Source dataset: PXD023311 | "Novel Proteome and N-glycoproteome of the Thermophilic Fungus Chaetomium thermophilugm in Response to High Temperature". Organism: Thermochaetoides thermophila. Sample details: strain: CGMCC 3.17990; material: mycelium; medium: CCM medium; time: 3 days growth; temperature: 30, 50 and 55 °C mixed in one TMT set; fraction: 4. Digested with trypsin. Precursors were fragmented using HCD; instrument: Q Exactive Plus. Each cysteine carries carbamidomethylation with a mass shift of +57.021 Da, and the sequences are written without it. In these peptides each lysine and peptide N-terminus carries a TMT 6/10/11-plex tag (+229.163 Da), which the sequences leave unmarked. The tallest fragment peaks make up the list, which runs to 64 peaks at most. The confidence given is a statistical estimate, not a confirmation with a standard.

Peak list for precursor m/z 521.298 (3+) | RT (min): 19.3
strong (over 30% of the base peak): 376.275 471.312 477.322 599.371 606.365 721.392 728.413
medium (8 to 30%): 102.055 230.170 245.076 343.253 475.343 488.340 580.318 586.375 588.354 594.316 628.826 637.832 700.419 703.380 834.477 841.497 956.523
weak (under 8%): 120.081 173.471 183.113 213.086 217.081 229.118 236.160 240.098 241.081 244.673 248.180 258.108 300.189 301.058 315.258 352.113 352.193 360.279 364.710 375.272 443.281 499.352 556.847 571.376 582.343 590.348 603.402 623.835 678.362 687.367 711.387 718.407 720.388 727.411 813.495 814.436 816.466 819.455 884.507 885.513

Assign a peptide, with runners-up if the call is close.
IQQELDETK [99%]

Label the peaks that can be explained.
- y1, 376.28
- y2, 477.32
- y3, 606.37
- y4, 721.39
- y5, 834.48
- b1, 343.25
- b2, 471.31
- b3, 599.37
- b4, 728.41
- b5, 841.50
- b6, 956.52
- y3-H2O, 588.35
- y4-H2O, 703.38
- y4-H2O++, 352.19
- y5-H2O, 816.47
- b3-NH3, 582.34
- b4-NH3, 711.39
- a1, 315.26
- a3, 571.38
- a4, 700.42
- internal-DE-CO, 217.08
- internal-LD, 229.12
- internal-QE-H2O, 240.10
- internal-DE, 245.08
- internal-QE, 258.11
- imm(E), 102.06
- cleaved tag, 230.17

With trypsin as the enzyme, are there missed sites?
Missed sites: 0.

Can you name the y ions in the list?
y1, y2, y3, y4 and y5.

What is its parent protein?
Synaptobrevin homolog YKT6 (CTHT_0026260, G0S6C4, Chaetomium thermophilum), residues 142 to 150.

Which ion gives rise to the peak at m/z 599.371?
The annotation at m/z 599.371 is b3, which stands for the first 3 residues (IQQ), charge 1+.